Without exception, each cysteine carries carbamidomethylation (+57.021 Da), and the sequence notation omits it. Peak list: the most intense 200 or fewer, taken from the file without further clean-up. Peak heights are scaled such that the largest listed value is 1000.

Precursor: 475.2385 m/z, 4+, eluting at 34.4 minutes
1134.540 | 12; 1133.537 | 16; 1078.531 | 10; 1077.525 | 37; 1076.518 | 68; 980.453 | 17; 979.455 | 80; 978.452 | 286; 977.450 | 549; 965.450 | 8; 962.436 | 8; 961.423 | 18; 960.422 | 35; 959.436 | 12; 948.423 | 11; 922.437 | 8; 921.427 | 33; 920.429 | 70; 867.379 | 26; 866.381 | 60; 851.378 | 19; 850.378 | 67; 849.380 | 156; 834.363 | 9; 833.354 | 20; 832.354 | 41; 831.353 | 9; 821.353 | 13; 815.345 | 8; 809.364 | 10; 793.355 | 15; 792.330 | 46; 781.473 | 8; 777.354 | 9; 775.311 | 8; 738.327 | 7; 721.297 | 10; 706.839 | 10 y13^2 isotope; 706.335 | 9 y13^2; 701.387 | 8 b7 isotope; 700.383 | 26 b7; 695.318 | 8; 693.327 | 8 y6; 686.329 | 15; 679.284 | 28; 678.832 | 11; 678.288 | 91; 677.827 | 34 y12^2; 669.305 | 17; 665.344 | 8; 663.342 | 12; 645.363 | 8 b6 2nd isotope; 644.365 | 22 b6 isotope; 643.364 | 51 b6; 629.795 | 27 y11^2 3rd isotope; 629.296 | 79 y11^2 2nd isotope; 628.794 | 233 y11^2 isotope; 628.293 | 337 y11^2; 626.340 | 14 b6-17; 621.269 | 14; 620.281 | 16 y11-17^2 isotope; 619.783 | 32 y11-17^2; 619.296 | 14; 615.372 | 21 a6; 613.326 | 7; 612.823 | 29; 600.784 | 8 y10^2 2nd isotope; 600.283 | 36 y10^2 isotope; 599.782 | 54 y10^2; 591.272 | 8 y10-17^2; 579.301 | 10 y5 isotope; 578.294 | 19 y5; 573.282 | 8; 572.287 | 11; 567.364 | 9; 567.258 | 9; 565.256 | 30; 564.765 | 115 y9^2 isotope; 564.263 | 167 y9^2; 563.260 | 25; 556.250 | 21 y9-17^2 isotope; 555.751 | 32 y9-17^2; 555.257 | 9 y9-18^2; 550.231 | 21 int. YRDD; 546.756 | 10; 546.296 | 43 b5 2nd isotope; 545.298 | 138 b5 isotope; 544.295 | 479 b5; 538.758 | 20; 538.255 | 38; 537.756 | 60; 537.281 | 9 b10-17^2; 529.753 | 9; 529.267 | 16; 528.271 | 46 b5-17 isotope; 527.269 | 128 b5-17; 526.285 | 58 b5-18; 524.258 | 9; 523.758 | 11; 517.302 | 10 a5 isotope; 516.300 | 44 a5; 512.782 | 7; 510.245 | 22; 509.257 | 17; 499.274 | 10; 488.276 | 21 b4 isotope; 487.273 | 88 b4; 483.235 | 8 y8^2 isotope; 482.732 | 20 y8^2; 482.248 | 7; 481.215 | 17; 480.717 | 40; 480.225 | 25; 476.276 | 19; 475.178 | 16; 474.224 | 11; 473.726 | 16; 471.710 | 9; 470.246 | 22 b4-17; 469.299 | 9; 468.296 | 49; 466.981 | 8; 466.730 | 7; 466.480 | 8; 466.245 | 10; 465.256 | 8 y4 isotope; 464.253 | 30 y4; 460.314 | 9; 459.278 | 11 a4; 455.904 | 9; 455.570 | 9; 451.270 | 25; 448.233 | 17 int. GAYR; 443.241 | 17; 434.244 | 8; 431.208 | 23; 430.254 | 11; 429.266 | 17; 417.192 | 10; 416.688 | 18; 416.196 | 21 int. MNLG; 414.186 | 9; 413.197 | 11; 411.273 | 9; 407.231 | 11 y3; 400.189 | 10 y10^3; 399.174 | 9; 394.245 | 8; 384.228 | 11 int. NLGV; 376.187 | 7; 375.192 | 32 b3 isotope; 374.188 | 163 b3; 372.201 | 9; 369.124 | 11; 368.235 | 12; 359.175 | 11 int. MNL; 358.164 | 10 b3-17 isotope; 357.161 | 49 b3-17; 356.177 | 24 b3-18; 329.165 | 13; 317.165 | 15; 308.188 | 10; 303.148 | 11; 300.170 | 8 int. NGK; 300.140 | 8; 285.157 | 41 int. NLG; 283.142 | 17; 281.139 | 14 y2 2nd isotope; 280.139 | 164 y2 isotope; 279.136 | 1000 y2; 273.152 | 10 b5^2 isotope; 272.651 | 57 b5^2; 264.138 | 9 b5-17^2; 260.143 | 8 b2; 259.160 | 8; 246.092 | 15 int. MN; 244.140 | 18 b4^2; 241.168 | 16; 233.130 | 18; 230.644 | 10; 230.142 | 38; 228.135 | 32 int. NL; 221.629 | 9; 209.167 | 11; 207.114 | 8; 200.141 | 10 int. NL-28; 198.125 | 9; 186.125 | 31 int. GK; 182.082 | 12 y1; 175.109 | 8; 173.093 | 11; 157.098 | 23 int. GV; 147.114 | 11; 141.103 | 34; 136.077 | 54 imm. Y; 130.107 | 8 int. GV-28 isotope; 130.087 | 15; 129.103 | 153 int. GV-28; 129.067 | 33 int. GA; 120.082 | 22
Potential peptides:
  KMNLGVGAYRDDNGKPY, 0.99
PTMs: none; Monoisotopic mass: 1896.9152 Da; Precursor error: +5.1 ppm; Matched intensity: 59%; Cleavages seen: 14 of 16

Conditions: The specimen is from Homo sapiens. Fragmentation method: HCD.